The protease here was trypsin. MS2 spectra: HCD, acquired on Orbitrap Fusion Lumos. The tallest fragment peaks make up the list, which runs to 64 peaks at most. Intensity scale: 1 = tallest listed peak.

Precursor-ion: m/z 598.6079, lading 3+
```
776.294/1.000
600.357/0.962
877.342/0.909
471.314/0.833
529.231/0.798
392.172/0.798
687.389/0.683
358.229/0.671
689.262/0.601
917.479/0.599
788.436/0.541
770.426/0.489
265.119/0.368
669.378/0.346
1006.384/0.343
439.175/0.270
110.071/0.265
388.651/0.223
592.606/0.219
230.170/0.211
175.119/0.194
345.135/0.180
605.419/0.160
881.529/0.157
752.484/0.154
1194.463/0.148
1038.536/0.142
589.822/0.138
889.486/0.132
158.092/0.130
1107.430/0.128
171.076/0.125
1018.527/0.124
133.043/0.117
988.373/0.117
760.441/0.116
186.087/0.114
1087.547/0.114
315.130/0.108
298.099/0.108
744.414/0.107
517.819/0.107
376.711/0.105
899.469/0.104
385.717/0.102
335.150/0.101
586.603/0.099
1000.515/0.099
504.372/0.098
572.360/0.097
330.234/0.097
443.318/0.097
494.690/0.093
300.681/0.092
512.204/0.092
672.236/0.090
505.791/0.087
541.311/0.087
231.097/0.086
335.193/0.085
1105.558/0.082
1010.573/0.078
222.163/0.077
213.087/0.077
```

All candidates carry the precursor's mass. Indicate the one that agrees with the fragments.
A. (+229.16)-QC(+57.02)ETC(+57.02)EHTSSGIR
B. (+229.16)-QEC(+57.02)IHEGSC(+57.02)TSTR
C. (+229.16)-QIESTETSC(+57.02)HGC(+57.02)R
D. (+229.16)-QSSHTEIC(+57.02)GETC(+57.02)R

Choice C, (+229.16)-QIESTETSC(+57.02)HGC(+57.02)R. Matched ions (b and y): 2 for A, 2 for B, 22 for C and 3 for D.

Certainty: 0.99
Assigned peaks:
110.071 immonium H
133.043 immonium C(cam)
158.092 y1-NH3+
175.119 y1+
213.087 internal-TE-H2O
230.170 intact tag
231.097 internal-TE
265.119 y4++
298.099 internal-C(+57.02)H
330.234 a1+
335.150 y2+
345.135 y5++
358.229 b1+
388.651 y6++
392.172 y3+
439.175 y7++
443.318 a2+
471.314 b2+
494.690 y8-H2O++
512.204 y4-NH3+
529.231 y4+
572.360 a3+
592.606 parent-H2O+++
600.357 b3+
669.378 b4-H2O+
672.236 y5-NH3+
687.389 b4+
689.262 y5+
760.441 a5+
770.426 b5-H2O+
776.294 y6+
788.436 b5+
877.342 y7+
889.486 a6+
899.469 b6-H2O+
917.479 b6+
988.373 y8-H2O+
1000.515 b7-H2O+
1006.384 y8+
1018.527 b7+
1087.547 b8-H2O+
1105.558 b8+
1107.430 y9+
1194.463 y10+